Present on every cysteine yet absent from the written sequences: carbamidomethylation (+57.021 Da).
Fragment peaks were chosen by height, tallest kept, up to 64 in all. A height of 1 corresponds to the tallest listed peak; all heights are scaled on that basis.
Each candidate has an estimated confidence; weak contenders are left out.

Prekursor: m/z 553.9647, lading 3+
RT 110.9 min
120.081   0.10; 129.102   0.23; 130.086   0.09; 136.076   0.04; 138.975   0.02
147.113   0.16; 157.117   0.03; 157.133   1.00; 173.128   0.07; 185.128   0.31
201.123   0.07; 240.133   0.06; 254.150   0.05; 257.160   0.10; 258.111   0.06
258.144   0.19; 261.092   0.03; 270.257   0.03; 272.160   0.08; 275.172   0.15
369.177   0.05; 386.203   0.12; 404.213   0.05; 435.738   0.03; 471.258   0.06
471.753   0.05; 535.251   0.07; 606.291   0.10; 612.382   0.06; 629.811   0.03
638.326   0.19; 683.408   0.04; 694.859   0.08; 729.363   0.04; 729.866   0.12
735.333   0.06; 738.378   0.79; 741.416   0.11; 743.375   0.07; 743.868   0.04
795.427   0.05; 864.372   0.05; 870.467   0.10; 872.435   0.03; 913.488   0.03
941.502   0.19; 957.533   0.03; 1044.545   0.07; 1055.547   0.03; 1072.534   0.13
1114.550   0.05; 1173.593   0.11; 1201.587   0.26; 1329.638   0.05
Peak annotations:
  129.102 y1-18
  130.086 y1-17
  147.113 y1
  157.133 a2
  173.128 internal LS-28
  185.128 b2
  201.123 internal LS
  254.150 b3-18
  257.160 y2-18
  258.144 y2-17
  261.092 internal ME
  272.160 b3
  275.172 y2
  386.203 y3-18
  404.213 y3
  535.251 y4
  606.291 y5
  612.382 b6
  629.811 y11-17(2+)
  638.326 y11(2+)
  694.859 y12(2+)
  729.866 y13-17(2+)
  735.333 y6
  738.378 y13(2+)
  864.372 y7
Sequences that fit:
1. ALSLARALEEAMEQK | 99%
Modifications: none
Error: +3.7 ppm
Bonds covered: 11 of 14
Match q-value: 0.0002
From protein: Myosin-9 (MYH9, P35579)
Observed mass: 1658.872 Da

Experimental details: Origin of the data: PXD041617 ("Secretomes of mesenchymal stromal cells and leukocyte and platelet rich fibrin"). Source organism: Homo sapiens. Experimental condition: material: L-PRF conditioned medium; extract: conditioned medium, 3 kDa ultrafiltration. Enzymatic digestion was performed using trypsin. Acquisition details: instrument LTQ Orbitrap Elite, fragmentation HCD.